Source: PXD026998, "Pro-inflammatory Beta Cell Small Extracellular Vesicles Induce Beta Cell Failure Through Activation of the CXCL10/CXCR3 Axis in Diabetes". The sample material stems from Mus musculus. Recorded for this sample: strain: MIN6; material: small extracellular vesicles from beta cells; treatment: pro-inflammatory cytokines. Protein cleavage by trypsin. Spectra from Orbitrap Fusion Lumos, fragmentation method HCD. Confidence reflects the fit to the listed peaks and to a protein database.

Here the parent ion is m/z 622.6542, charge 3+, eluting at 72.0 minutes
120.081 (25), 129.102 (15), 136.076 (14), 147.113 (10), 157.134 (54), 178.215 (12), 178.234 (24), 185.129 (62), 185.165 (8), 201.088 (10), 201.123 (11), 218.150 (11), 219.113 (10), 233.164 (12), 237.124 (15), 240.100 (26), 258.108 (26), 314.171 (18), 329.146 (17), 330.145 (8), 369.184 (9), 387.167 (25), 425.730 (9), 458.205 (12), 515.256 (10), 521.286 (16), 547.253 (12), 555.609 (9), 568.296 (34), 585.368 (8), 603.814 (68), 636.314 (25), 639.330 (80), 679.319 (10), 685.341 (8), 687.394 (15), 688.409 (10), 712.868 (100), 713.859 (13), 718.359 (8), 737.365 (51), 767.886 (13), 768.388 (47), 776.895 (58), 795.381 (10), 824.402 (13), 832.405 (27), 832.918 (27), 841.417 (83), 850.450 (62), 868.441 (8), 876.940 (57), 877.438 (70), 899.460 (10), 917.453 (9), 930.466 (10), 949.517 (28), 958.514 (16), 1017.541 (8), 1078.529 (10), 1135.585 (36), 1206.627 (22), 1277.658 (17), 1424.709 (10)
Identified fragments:
- 147.113: y1 +K
- 521.286: y4 +MSR
- 636.314: y5 +D
- 737.365: y6 +T
- 369.184: y6²⁺
- 850.450: y7 +L
- 425.730: y7²⁺
- 949.517: y8 +V
- 1135.585: y10 +GE
- 568.296: y10²⁺
- 1206.627: y11 +A
- 603.814: y11²⁺
- 1277.658: y12 +A
- 639.330: y12²⁺
- 1424.709: y13 +F
- 712.868: y13²⁺
- 776.895: y14²⁺ +Q
- 841.417: y15²⁺ +E
- 876.940: y16²⁺ +A
- 185.129: b2 +LA
- 314.171: b3 +E
- 917.453: b9
- 129.102: y1-H2O
- 767.886: y14-H2O²⁺
- 768.388: y14-NH3²⁺
- 832.405: y15-H2O²⁺
- 157.134: a2
- 201.088: int(AE)
- 219.113: int(FA)
- 240.100: int(EQ-H2O)
- 258.108: int(EQ)
- 329.146: int(AEQ)
- 120.081: F immonium
- 877.438: y16²⁺+i
Matches:
* LAEQFAAGEVLTDMSRK, 99%
Modified residues: none; Elemental formula: C80H132N22O27S; Calculated mass: 1864.9353 Da; Precursor error: +2.9 ppm; Explained intensity: 77%; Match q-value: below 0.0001; From protein: Serine/threonine-protein kinase VRK1 (Vrk1, Q80X41); Taxon: Mus musculus; Neutral mass: 1864.941 Da